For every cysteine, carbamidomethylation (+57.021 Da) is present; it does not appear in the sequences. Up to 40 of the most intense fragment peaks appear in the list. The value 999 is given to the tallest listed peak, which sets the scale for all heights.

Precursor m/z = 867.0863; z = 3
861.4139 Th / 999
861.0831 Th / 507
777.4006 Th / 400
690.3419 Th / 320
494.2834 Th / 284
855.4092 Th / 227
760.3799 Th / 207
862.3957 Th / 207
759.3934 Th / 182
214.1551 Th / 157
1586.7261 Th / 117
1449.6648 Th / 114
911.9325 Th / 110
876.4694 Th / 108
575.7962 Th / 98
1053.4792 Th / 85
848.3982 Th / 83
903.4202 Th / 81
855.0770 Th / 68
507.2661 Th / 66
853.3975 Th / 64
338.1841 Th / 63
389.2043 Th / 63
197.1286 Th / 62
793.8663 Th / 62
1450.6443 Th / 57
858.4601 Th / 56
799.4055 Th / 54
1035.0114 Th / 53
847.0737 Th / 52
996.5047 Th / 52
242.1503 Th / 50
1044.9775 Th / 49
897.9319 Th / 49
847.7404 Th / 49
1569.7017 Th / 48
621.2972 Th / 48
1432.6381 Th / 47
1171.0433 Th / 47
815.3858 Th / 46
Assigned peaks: 197.1286 = int VP, 214.1551 = a2, 242.1503 = b2, 338.1841 = y2, 389.2043 = y6++, 494.2834 = y3, 507.2661 = y8++, 575.7962 = y9++, 690.3419 = y11++, 759.3934 = y6-H2O, 760.3799 = y6-NH3, 777.4006 = y6, 793.8663 = b14++, 799.4055 = y13++, 853.3975 = b15-H2O++, 858.4601 = y7-H2O, 861.0831 = precursor-H2O+++, 861.4139 = precursor-NH3+++, 862.3957 = b15++, 876.4694 = y7, 903.4202 = b16-NH3++, 911.9325 = b16++, 996.5047 = y8-NH3, 1035.0114 = y17++, 1044.9775 = b19-NH3++, 1053.4792 = b19++, 1171.0433 = y20-NH3++, 1432.6381 = b13-NH3, 1449.6648 = b13, 1569.7017 = b14-NH3, 1586.7261 = b14
Ranking:
- QLSSDGEREAFTQHHVPADRYR - highly likely, 90%
Monoisotopic mass: 2598.2324 Da; Error: +1.8 ppm; Share of listed intensity explained: 88%; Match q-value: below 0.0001; Protein match: Uncharacterized protein (LtaPh_2719700, A0A640KKQ5); Protein's organism: Leishmania tarentolae

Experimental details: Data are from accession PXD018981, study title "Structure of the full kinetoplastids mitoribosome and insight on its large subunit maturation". Species listed for the study: Leishmania tarentolae and Trypanosoma cruzi cruzi. Protease for the digest: trypsin. These are HCD spectra acquired on Q Exactive.